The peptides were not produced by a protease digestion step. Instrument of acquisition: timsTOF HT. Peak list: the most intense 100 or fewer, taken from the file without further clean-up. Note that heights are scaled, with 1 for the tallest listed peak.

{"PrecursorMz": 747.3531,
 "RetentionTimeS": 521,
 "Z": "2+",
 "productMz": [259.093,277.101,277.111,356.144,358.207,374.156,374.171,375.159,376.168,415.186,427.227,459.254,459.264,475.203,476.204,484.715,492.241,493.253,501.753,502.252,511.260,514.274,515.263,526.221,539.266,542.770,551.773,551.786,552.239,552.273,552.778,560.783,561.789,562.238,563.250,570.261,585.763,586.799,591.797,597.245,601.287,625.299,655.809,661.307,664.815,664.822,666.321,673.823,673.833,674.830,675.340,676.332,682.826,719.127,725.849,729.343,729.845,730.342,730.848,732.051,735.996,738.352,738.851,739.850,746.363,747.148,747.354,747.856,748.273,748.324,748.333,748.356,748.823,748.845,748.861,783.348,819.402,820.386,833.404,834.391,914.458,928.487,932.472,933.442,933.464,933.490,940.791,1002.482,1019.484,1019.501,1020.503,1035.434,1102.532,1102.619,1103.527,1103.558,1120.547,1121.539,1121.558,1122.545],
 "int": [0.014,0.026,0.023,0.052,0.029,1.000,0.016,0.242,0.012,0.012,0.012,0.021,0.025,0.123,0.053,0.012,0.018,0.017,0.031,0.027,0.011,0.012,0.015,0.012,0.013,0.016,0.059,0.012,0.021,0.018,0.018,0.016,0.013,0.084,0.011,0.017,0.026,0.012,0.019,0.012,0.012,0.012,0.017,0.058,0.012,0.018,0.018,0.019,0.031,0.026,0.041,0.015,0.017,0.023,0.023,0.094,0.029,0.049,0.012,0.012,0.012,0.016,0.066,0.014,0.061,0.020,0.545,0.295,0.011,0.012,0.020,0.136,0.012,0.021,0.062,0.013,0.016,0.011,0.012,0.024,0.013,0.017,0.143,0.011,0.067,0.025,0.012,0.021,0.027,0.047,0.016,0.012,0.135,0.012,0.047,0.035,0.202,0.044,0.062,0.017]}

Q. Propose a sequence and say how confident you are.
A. TGKATSEASVSTPEE (0.99)

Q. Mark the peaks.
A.
- 277.101: y2
- 374.156: y3
- 475.203: y4
- 562.238: y5
- 661.307: y6
- 1035.434: y10
- 358.207: b4
- 459.254: b5
- 675.340: b7
- 833.404: b9
- 932.472: b10
- 1019.501: b11
- 1120.547: b12
- 560.783: b12(2+)
- 673.823: b14(2+)
- 259.093: y2-H2O
- 356.144: y3-H2O
- 729.343: b8-NH3
- 914.458: b10-H2O
- 1002.482: b11-NH3
- 1102.532: b12-H2O
- 551.773: b12-H2O(2+)
- 664.822: b14-H2O(2+)
- 738.352: prec-H2O(2+)
- 738.851: prec-NH3(2+)
- 747.354: prec(2+)
- 375.159: y3 13C
- 476.204: y4 13C
- 552.273: b12-H2O(2+) 13C
- 552.778: b12-H2O(2+) 13C2
- 730.342: b8-NH3 13C
- 747.856: prec(2+) 13C
- 1020.503: b11 13C
- 1103.527: b12-H2O 13C
- 1121.558: b12 13C

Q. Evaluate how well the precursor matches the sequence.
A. Theoretical m/z 747.3519; mass error +1.6 ppm.

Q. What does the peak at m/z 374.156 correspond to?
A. m/z 374.156 is labelled y3, which refers to the last 3 residues (PEE), charge 1+.

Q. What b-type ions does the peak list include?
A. b4, b5, b7, b9, b10, b11, b12 and b14.

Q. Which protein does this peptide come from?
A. Myosin-binding protein H (Mybph, P70402), residues 2 to 16.